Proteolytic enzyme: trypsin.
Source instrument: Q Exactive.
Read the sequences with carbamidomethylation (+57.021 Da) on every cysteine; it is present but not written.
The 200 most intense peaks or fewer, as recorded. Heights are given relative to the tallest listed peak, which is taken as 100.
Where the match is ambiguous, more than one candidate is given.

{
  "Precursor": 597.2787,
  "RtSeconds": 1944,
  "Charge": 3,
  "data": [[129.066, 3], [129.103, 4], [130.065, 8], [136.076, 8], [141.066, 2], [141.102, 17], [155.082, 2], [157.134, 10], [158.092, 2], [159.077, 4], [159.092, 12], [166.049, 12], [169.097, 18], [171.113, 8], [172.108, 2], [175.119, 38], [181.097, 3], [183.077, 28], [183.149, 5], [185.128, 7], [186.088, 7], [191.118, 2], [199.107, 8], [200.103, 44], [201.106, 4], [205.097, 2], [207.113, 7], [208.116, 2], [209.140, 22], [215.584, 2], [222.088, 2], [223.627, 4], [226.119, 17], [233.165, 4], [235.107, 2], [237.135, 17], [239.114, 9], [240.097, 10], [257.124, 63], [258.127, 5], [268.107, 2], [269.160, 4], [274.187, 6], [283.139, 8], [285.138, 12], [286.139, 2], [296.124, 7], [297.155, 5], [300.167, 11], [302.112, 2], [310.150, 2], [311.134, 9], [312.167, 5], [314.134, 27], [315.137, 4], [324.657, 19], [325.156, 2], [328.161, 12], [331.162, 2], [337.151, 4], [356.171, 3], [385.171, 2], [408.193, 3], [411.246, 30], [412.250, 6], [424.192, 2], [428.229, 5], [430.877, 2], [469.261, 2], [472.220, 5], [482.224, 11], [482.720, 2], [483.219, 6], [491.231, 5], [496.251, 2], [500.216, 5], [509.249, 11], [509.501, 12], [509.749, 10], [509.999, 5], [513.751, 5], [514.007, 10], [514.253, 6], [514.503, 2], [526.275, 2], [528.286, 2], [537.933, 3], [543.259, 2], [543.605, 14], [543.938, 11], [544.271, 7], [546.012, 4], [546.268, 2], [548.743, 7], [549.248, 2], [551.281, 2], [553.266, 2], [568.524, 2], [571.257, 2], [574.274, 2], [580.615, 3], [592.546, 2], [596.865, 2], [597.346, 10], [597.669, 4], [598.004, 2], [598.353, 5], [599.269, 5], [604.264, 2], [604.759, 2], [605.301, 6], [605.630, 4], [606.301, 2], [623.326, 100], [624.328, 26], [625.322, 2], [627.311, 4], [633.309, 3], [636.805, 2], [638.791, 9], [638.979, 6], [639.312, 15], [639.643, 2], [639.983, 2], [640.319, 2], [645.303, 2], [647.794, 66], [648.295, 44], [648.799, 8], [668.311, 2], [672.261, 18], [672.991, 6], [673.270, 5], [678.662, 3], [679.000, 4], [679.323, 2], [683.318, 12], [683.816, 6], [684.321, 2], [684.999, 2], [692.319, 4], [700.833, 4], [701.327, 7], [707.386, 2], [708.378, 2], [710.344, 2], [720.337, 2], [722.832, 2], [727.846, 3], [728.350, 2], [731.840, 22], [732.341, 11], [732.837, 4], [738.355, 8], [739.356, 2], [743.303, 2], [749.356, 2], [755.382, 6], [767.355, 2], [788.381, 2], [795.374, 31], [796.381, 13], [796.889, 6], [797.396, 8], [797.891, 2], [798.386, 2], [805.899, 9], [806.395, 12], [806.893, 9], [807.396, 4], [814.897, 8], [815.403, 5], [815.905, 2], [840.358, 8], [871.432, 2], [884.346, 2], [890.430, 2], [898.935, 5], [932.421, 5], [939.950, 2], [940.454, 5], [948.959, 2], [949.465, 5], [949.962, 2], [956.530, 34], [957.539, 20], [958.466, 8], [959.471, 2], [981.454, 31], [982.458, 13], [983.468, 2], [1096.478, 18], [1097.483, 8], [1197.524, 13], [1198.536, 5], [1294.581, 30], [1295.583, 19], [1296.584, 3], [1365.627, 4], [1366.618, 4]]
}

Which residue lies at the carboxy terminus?
Residue: arginine (R).

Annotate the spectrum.
| m/z | ion |
|---|---|
| 129.066 | internal-GA |
| 141.102 | internal-AP-CO |
| 158.092 | y1-NH3 |
| 159.092 | Imm-W |
| 169.097 | internal-AP |
| 171.113 | internal-PT-CO |
| 172.108 | a2 |
| 175.119 | y1 |
| 181.097 | internal-PT-H2O |
| 183.077 | b2-NH3 |
| 186.088 | internal-QG |
| 199.107 | internal-PT |
| 200.103 | b2 |
| 201.106 | b2 13C |
| 209.140 | internal-HV-CO |
| 226.119 | internal-GAP |
| 237.135 | internal-HV |
| 239.114 | b3-H2O |
| 240.097 | b3-NH3 |
| 257.124 | b3 |
| 258.127 | b3 13C |
| 274.187 | y2 |
| 296.124 | internal-PTD-H2O |
| 297.155 | internal-GAPA |
| 300.167 | a4 |
| 302.112 | internal-DW |
| 310.150 | b4-H2O |
| 311.134 | b4-NH3 |
| 312.167 | y5 2+ |
| 314.134 | internal-PTD |
| 315.137 | internal-PTD 13C |
| 328.161 | b4 |
| 385.171 | internal-APTD |
| 411.246 | y3 |
| 412.250 | y3 13C |
| 482.224 | y8-H2O 2+ |
| 482.720 | y8-NH3 2+ |
| 491.231 | y8 2+ |
| 496.251 | b6 |
| 500.216 | internal-PTDW |
| 509.249 | y4-NH3 |
| 526.275 | y4 |
| 548.743 | y9 2+ |
| 549.248 | y9 2+ 13C |
| 599.269 | y10 2+ |
| 623.326 | y5 |
| 624.328 | y5 13C |
| 638.791 | y11-H2O 2+ |
| 647.794 | y11 2+ |
| 648.295 | y11 2+ 13C |
| 648.799 | y11 2+ 13C2 |
| 672.261 | internal-PTDWGD |
| 673.270 | internal-PTDWGD 13C |
| 683.318 | y12 2+ |
| 683.816 | y12 2+ 13C |
| 684.321 | y12 2+ 13C2 |
| 720.337 | y6-H2O |
| 722.832 | y13-H2O 2+ |
| 731.840 | y13 2+ |
| 732.341 | y13 2+ 13C |
| 732.837 | y13 2+ 13C2 |
| 738.355 | y6 |
| 739.356 | y6 13C |
| 767.355 | y14 2+ |
| 795.374 | y7 |
| 796.381 | y7 13C |
| 981.454 | y8 |
| 982.458 | y8 13C |
| 983.468 | y8 13C2 |
| 1096.478 | y9 |
| 1097.483 | y9 13C |
| 1197.524 | y10 |
| 1198.536 | y10 13C |
| 1294.581 | y11 |
| 1295.583 | y11 13C |
| 1296.584 | y11 13C2 |
| 1365.627 | y12 |

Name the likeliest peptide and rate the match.
AQGAPAPTDWGDPDHVR [near certain]

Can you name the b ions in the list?
b2, b3, b4 and b6.

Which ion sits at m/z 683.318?
That's y12 2+ at m/z 683.318, in other words the last 12 residues (APTDWGDPDHVR), charge 2+.

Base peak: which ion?
What appears at m/z 623.326 is y5, namely the last 5 residues (PDHVR), charge 1+.

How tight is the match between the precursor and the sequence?
The theoretical m/z is 597.2799, which gives an error of -2.1 ppm.